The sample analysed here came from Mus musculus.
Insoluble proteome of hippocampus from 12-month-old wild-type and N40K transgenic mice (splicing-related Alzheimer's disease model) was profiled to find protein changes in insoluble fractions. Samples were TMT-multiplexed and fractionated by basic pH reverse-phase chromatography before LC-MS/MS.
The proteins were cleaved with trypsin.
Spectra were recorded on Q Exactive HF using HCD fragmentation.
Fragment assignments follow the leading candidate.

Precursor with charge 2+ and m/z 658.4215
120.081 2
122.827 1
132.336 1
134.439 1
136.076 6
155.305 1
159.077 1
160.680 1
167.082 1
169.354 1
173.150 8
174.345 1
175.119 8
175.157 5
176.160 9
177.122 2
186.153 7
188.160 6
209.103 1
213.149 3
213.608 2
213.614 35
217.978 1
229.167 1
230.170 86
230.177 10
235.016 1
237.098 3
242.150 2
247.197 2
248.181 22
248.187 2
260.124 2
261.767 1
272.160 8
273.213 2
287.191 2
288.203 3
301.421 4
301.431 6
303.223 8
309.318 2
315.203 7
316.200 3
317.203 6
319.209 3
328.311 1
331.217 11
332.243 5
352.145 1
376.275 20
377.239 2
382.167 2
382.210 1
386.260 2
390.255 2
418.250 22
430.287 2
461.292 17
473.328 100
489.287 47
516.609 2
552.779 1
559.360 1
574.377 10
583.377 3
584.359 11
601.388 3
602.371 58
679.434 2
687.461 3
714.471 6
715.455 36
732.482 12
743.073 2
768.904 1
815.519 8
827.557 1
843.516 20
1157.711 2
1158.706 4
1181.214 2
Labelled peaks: int. SA = 159.077; tag ion = 230.170; int. LQ = 242.150; int. SAL = 272.160; a1 = 303.223; b1 = 331.217; y1 = 376.275; a2 = 390.255; b2 = 418.250; a3 = 461.292; y2 = 473.328; b3 = 489.287; a4 = 574.377; y3-H2O = 583.377; b4-H2O = 584.359; y3 = 601.388; b4 = 602.371; a5 = 687.461; y4 = 714.471; b5 = 715.455; a6 = 815.519; y5 = 827.557; b6 = 843.516
Top candidate: [TMT6plex]-TSALLQPK[TMT6plex]
Assignment confidence: 0.99
PTMs: a TMT 6/10/11-plex tag on the N-terminus and a TMT 6/10/11-plex tag on K8
Monoisotopic mass: 1314.8277 Da
Precursor error: +0.6 ppm
Intensity explained: 67%
Backbone bonds with an ion: 7 of 7
Neutral mass: 1314.828 Da
Order not shown by the fragments: none